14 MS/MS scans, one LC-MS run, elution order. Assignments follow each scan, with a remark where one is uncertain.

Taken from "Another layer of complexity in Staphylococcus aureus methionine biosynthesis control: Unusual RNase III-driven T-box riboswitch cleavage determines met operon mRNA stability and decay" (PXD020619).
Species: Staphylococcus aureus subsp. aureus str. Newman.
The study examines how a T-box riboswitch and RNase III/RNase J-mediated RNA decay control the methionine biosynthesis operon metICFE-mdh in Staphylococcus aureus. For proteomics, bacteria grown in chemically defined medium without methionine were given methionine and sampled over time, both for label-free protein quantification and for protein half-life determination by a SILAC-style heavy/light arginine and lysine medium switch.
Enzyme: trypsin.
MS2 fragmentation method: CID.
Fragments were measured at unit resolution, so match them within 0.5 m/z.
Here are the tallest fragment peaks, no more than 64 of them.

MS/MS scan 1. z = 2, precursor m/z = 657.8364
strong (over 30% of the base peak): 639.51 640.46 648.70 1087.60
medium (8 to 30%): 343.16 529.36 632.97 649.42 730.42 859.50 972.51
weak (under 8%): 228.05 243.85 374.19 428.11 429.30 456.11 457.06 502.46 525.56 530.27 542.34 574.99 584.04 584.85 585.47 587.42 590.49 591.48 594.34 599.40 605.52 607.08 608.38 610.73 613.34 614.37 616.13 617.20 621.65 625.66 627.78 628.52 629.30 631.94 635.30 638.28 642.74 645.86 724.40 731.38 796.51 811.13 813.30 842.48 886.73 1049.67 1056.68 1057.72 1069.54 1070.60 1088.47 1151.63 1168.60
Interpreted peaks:
- 374.19: y3
- 502.46: y4
- 730.42: y6
- 859.50: y7
- 972.51: y8
- 1087.60: y9
- 343.16: b3
- 585.47: b5
- 1168.60: b10
- 842.48: y7-NH3
- 1069.54: y9-H2O
- 1070.60: y9-NH3
- 1151.63: b10-NH3
- 648.70: p-H2O²⁺
- 731.38: y6+i
- 1088.47: y9+i
Candidate sequences:
1) VQDIENNQNLK, probability 99%
Modifications: none
Chemical formula: C54H91N17O21
Protein match: ABC transporter, substrate-binding protein (NWMN_0173, A0A0H3KDN6)
Observed mass: 1313.658 Da

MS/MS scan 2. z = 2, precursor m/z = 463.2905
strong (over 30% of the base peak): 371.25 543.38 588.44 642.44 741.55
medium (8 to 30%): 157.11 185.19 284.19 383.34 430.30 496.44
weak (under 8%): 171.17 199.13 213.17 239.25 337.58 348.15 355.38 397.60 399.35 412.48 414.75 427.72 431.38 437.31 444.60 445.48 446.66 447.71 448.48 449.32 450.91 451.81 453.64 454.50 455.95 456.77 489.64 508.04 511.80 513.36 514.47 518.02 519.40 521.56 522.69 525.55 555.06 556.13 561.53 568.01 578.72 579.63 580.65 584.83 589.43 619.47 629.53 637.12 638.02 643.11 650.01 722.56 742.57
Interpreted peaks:
- 430.30: y4
- 543.38: y5
- 642.44: y6
- 741.55: y7
- 371.25: y7²⁺
- 185.19: b2
- 284.19: b3
- 383.34: b4
- 496.44: b5
- 722.56: b7
- 157.11: a2
- 431.38: y4+i
- 742.57: y7+i
Candidate sequences:
1) AIVVIPEGK, probability 99%
Modifications: none
Chemical formula: C43H76N10O12
Protein match: Threonine synthase (thrC, A0A0H3KG89)
Observed mass: 924.566 Da

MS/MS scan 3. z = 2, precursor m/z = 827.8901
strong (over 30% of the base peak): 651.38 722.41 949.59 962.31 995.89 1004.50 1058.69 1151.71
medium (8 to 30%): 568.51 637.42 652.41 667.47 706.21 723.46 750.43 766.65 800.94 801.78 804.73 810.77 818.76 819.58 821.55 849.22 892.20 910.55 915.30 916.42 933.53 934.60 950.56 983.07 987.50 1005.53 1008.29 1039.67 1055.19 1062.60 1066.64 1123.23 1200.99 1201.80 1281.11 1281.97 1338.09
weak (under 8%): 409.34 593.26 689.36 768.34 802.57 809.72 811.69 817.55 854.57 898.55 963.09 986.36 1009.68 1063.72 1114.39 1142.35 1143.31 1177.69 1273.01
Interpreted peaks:
- 651.38: y5
- 722.41: y6
- 821.55: y7
- 949.59: y8
- 1062.60: y9
- 1177.69: y10
- 593.26: b5
- 706.21: b6
- 933.53: b8
- 1004.50: b9
- 689.36: b6-NH3
- 916.42: b8-NH3
- 987.50: b9-NH3
- 652.41: y5+i
- 723.46: y6+i
- 934.60: b8+i
- 950.56: y8+i
- 1005.53: b9+i
- 1063.72: y9+i
Candidate sequences:
1) FSNEDIQVAPSYER, probability 90%
Modifications: none
Chemical formula: C72H107N19O26
Protein match: Inosine-uridine preferring nucleoside hydrolase family protein (NWMN_2183, A0A0H3KA07)
Observed mass: 1653.766 Da

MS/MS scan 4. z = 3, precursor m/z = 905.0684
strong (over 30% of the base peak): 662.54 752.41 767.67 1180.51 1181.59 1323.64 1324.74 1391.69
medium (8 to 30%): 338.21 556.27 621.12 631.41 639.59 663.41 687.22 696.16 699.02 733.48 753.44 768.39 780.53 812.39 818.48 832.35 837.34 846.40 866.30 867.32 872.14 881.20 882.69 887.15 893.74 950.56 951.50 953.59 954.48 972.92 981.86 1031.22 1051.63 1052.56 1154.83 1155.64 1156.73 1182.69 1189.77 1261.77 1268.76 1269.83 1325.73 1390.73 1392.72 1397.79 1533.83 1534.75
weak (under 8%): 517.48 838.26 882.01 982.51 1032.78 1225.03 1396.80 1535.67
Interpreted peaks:
- 338.21: y2
- 752.41: y6
- 866.30: y7
- 953.59: y8
- 556.27: y10²⁺
- 1323.64: y12
- 662.54: y12²⁺
- 1533.83: y14
- 767.67: y14²⁺
- 832.35: y15²⁺
- 882.69: y16²⁺
- 837.34: b7
- 950.56: b8
- 1051.63: b9
- 1180.51: b10
- 639.59: b11²⁺
- 1390.73: b12
- 696.16: b12²⁺
- 881.20: b16²⁺
- 981.86: b18²⁺
- 517.48: b9-H2O²⁺
- 872.14: b16-H2O²⁺
- 753.44: y6+i
- 838.26: b7+i
- 867.32: y7+i
- 951.50: b8+i
- 954.48: y8+i
- 1181.59: b10+i
- 1324.74: y12+i
- 1534.75: y14+i
Candidate sequences:
1) RDYGESELTEPLPDSASNPDSDYR, probability 99%
Modifications: none
Chemical formula: C113H169N31O47
Protein match: Uncharacterized hydrolase SAV2581 (SAV2581, Q99R57)
Observed mass: 2712.183 Da

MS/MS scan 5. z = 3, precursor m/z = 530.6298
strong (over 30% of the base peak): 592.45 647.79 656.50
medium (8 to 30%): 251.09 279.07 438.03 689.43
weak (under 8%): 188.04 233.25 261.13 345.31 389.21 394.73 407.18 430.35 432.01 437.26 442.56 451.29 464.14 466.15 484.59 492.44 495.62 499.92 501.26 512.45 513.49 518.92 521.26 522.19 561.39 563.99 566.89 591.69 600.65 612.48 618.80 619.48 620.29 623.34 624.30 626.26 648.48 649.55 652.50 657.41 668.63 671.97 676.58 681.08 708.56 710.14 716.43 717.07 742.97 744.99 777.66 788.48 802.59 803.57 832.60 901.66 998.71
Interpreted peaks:
- 430.35: y4
- 788.48: y7
- 394.73: y7²⁺
- 998.71: y9
- 499.92: y9²⁺
- 563.99: y10²⁺
- 656.50: y12²⁺
- 438.03: y12³⁺
- 279.07: b2
- 407.18: b3
- 802.59: b7
- 389.21: b3-H2O
- 251.09: a2
- 592.45: y11²⁺ or b5
- 689.43: y6 or b6
- 803.57: b7+i
Candidate sequences:
1) DYQGKPLVC(cam)VGILK, probability 99%
Modifications: carbamidomethylation on C9
Chemical formula: C72H120N18O20S
Protein match: Hypoxanthine-guanine phosphoribosyltransferase (hpt, P65827)
Observed mass: 1588.868 Da

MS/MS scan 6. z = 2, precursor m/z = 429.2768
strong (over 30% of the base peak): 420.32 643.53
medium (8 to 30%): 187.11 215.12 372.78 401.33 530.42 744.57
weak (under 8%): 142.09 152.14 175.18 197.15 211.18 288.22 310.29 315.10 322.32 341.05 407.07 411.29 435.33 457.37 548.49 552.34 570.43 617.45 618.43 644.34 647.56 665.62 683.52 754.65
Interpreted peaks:
- 175.18: y1
- 288.22: y2
- 401.33: y3
- 530.42: y4
- 643.53: y5
- 322.32: y5²⁺
- 744.57: y6
- 372.78: y6²⁺
- 215.12: b2
- 457.37: b4
- 570.43: b5
- 683.52: b6
- 197.15: b2-H2O
- 310.29: b3-H2O
- 187.11: a2
- 420.32: p-H2O²⁺
- 644.34: y5+i
Candidate sequences:
1) ITLELLR, probability 99%
Modifications: none
Chemical formula: C39H72N10O11
Observed mass: 856.539 Da

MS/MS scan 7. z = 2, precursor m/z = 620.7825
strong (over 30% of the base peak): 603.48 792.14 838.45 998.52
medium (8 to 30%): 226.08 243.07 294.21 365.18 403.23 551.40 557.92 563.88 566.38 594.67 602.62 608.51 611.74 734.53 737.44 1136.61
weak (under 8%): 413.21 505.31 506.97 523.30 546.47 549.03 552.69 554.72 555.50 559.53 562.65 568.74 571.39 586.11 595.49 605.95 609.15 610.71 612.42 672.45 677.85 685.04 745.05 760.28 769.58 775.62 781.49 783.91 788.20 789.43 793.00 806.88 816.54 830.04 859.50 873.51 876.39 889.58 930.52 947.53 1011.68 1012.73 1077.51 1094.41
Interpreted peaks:
- 294.21: y2
- 365.18: y3
- 551.40: y4
- 737.44: y5
- 838.45: y6
- 998.52: y7
- 563.88: y8²⁺
- 243.07: b2
- 403.23: b3
- 876.39: b6
- 947.53: b7
- 1094.41: b8
- 226.08: b2-NH3
- 1077.51: b8-NH3
- 611.74: p-H2O²⁺
Candidate sequences:
1) NQC(cam)TWWAFK, probability 99%
Modifications: carbamidomethylation on C3
Chemical formula: C58H77N15O14S
Protein match: Secretory antigen SsaA homolog (NWMN_2443, A0A0H3KAL3)
Observed mass: 1239.550 Da

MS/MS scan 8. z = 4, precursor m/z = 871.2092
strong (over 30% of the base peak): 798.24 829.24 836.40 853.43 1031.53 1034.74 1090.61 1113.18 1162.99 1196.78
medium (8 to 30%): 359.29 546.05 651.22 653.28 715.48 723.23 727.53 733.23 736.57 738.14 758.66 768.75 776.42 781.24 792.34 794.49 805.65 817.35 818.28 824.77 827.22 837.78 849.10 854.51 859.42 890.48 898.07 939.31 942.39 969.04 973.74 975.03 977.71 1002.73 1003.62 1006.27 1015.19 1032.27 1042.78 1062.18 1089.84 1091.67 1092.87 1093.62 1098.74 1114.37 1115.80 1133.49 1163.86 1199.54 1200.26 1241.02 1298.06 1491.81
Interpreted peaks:
- 776.42: y7
- 1002.73: y9
- 805.65: y15²⁺
- 898.07: y17²⁺
- 1034.74: y20²⁺
- 1098.74: y21²⁺
- 1196.78: y23²⁺
- 798.24: y23³⁺
- 890.48: b8
- 1090.61: b10
- 546.05: b10²⁺
- 736.57: b14²⁺
- 1015.19: b20²⁺
- 1241.02: b24²⁺
- 1006.27: y19²⁺ or b20-H2O²⁺
- 1091.67: b10+i
Candidate sequences:
1) RGDVYLADLSPVQGSEQGGVRPVVIIQNDTGNK, probability 90%
Modifications: none
Chemical formula: C149H245N45O51
Protein match: Endoribonuclease MazF (mazF, A6QIR4)
Observed mass: 3480.808 Da

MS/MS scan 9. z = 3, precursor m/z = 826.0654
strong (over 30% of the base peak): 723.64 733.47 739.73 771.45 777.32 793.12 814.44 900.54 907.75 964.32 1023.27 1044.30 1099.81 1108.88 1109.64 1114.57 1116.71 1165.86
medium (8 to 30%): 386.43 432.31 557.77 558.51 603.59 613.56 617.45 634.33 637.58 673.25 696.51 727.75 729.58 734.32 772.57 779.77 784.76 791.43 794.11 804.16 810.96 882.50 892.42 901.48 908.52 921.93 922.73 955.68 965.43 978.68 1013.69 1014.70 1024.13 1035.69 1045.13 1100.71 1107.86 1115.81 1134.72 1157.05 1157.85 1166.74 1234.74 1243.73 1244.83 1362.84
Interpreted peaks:
- 432.31: y3
- 634.33: y5
- 771.45: y6
- 386.43: y6²⁺
- 900.54: y7
- 1013.69: y8
- 1114.57: y9
- 557.77: y9²⁺
- 1243.73: y10
- 793.12: y13²⁺
- 907.75: y15²⁺
- 964.32: y16²⁺
- 1044.30: y17²⁺
- 696.51: y17³⁺
- 1108.88: y18²⁺
- 739.73: y18³⁺
- 892.42: b7
- 1134.72: b9
- 617.45: b10²⁺
- 1362.84: b11
- 921.93: b15²⁺
- 1023.27: b17²⁺
- 1165.86: b19²⁺
- 882.50: y7-H2O
- 777.32: b6 or y19³⁺
- 772.57: y6+i
- 901.48: y7+i
- 1244.83: y10+i
Candidate sequences:
1) FLEC(cam)LNDKNVETIEHSDWVK, probability 99%
Modifications: carbamidomethylation on C4
Chemical formula: C109H166N28O36S
Protein match: Acetolactate synthase (ilvB, A0A0H3K9N7)
Observed mass: 2475.174 Da

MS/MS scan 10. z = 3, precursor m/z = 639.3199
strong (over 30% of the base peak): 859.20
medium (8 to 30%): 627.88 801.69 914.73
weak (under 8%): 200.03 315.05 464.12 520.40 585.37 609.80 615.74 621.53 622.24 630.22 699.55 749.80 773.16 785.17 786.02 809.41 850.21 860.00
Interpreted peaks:
- 699.55: y11²⁺
- 773.16: y12²⁺
- 801.69: y13²⁺
- 859.20: y14²⁺
- 615.74: y15³⁺
- 200.03: b2
- 315.05: b3
- 914.73: y15-NH3²⁺
Candidate sequences:
1) AQDGFLDQDKYDIIFK, probability 90%
Modifications: none
Chemical formula: C88H130N20O28
Protein match: Amidohydrolase family protein (NWMN_2479, A0A0H3KJ04)
Observed mass: 1914.938 Da

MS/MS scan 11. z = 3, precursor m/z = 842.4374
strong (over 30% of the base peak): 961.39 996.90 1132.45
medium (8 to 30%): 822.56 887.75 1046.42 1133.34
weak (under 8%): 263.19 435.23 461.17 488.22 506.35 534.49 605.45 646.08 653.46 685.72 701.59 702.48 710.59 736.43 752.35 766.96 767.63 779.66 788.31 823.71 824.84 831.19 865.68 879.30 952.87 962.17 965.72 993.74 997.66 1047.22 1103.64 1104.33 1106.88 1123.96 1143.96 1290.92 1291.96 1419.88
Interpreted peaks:
- 965.72: y8
- 1290.92: y11
- 646.08: y11²⁺
- 1419.88: y12
- 710.59: y12²⁺
- 766.96: y13²⁺
- 831.19: y14²⁺
- 887.75: y15²⁺
- 961.39: y16²⁺
- 996.90: y17²⁺
- 1046.42: y18²⁺
- 1103.64: y19²⁺
- 736.43: y19³⁺
- 1132.45: y20²⁺
- 435.23: b4
- 752.35: b7
- 701.59: y12-H2O²⁺
- 1291.96: y11+i
Candidate sequences:
1) YVGDVAFLQIEPVEGELNYNKK, probability 99%
Modifications: none
Chemical formula: C116H177N27O36
Protein match: Uncharacterized protein (NWMN_1635, A0A0H3KDC8)
Observed mass: 2524.290 Da

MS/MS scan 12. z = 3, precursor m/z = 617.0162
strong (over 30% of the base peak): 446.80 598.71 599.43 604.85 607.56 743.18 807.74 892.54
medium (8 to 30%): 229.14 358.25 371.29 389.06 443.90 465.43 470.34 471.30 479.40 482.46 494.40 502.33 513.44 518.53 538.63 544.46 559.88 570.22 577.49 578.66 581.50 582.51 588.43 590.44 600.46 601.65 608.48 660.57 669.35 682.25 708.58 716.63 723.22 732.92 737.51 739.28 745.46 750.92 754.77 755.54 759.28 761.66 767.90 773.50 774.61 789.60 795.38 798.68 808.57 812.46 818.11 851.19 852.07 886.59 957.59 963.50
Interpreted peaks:
- 682.25: y6
- 795.38: y7
- 892.54: y8
- 446.80: y8²⁺
- 963.50: y9
- 482.46: y9²⁺
- 588.43: y11²⁺
- 732.92: y14²⁺
- 789.60: y15²⁺
- 773.50: b8
- 886.59: b9
- 443.90: b9²⁺
- 957.59: b10
- 479.40: b10²⁺
- 669.35: b14²⁺
- 750.92: b15²⁺
- 774.61: b8+i
Candidate sequences:
1) ISALSTTVLAPLGIYSDK, probability 90%
Modifications: none
Chemical formula: C84H141N19O27
Protein match: Lipoprotein (NWMN_0428, A0A0H3K722)
Observed mass: 1848.027 Da

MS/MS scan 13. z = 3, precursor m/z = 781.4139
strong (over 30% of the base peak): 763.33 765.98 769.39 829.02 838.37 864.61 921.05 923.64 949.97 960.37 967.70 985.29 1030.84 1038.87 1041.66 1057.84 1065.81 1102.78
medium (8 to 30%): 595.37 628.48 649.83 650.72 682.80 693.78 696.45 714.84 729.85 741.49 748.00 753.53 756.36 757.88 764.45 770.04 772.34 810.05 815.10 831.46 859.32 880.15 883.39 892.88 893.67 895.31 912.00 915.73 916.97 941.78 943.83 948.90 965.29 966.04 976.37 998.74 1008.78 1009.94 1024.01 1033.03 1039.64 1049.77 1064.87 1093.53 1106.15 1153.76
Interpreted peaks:
- 831.46: y8
- 960.37: y9
- 714.84: y13²⁺
- 772.34: y14²⁺
- 829.02: y15²⁺
- 864.61: y16²⁺
- 921.05: y17²⁺
- 985.29: y18²⁺
- 1106.15: y20²⁺
- 756.36: b13²⁺
- 949.97: b17²⁺
- 1041.66: y19²⁺ or b19²⁺
Candidate sequences:
1) MELQLAIDLLNKEDAAELANK, probability 99%
Modifications: none
Chemical formula: C101H172N26O35S
Protein match: 3-hexulose-6-phosphate synthase (SAV0570, Q99W39)
Observed mass: 2341.220 Da

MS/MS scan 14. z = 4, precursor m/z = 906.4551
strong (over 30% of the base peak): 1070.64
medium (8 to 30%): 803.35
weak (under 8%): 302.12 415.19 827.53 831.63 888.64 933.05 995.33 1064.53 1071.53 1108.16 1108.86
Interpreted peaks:
- 1070.64: y30³⁺
- 1108.16: y31³⁺
- 302.12: b2
- 415.19: b3
- 995.33: b9-NH3
Candidate sequences:
1) DWIPEGEGQSLYIRPFVFATEGALGVGASHQYK, probability 60%
2) something unlisted, probability 40%
Observed mass: 3621.791 Da